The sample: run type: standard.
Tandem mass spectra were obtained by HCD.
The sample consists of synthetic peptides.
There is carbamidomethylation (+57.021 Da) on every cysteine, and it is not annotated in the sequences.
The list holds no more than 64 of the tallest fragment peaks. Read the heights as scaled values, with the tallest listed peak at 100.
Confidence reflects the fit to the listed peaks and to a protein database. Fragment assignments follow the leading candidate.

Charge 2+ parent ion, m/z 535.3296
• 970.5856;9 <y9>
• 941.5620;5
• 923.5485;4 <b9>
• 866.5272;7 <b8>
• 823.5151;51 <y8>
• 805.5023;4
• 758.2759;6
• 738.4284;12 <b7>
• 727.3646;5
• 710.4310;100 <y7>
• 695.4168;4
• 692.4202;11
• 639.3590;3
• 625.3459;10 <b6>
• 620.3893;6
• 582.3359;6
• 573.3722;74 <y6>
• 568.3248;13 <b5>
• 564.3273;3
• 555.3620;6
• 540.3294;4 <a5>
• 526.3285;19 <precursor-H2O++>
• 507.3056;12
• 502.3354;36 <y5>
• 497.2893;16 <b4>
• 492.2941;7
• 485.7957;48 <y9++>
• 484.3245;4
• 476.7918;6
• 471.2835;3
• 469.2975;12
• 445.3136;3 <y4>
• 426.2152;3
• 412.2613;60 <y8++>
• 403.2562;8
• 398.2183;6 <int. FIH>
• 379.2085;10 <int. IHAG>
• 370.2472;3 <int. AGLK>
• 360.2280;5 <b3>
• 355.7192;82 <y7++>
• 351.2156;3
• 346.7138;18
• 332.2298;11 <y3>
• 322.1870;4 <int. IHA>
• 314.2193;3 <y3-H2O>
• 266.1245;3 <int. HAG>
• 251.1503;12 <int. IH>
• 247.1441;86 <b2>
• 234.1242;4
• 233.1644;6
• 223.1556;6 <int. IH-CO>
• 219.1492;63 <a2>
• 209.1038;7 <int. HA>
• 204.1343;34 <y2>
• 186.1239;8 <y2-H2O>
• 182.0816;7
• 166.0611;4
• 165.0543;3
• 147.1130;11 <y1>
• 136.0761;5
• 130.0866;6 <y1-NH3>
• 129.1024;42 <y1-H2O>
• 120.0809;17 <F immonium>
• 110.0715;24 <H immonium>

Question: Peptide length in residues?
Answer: Residue count: 10.

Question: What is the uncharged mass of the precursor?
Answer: 1068.645 Da, from (m/z − 1.00728) × 2.

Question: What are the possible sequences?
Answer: VFIHAGLKGK (0.99)

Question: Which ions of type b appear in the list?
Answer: b2, b3, b4, b5, b6, b7, b8 and b9.